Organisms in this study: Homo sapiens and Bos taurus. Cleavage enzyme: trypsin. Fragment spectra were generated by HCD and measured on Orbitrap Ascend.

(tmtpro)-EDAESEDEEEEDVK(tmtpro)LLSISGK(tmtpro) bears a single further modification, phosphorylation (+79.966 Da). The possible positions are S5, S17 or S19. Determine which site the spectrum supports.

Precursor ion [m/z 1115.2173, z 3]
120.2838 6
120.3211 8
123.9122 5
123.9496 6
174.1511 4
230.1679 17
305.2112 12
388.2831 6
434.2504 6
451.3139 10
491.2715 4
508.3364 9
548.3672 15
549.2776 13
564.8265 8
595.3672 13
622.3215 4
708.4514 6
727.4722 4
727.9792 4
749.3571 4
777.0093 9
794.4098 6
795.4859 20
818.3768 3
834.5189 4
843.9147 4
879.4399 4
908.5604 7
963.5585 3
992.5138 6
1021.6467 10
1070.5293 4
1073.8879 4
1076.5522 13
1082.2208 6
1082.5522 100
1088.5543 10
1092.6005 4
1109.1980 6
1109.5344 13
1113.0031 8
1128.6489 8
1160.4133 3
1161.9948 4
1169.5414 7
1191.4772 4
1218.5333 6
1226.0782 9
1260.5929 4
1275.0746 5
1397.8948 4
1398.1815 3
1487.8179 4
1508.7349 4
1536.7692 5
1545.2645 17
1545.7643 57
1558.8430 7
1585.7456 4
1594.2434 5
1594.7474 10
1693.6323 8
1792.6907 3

The location is S5: (tmtpro)-EDAES(ph)EDEEEEDVK(tmtpro)LLSISGK(tmtpro). Placement on S5 fits y9^2+ at 777.0093, y5 at 795.4859 and y7 at 1021.6467; placement on S17 does not. Checked against y3 at 595.3672, y5 at 795.4859 and y7 at 1021.6467: S5 fits, no fit for S19.

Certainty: 0.99
Explained peaks: 305.2112 is tag ion; 434.2504 is b1; 451.3139 is y1; 508.3364 is y2; 549.2776 is b2; 595.3672 is y3; 708.4514 is y4; 727.4722 is y8^2+; 727.9792 is y8^2+ 13C; 749.3571 is b4; 777.0093 is y9^2+; 795.4859 is y5; 818.3768 is b5-98; 834.5189 is y10^2+; 908.5604 is y6; 963.5585 is y12^2+; 1021.6467 is y7; 1082.5522 is parent-98^3+; 1092.6005 is y14^2+; 1109.1980 is parent-18^3+; 1109.5344 is parent-17^3+; 1113.0031 is b14-98^2+; 1160.4133 is b7; 1161.9948 is b14^2+; 1169.5414 is b15-98^2+; 1191.4772 is b8-98; 1218.5333 is b15^2+; 1226.0782 is b16-98^2+; 1275.0746 is b16^2+; 1398.1815 is y19^2+; 1693.6323 is b12-98; 1792.6907 is b13-98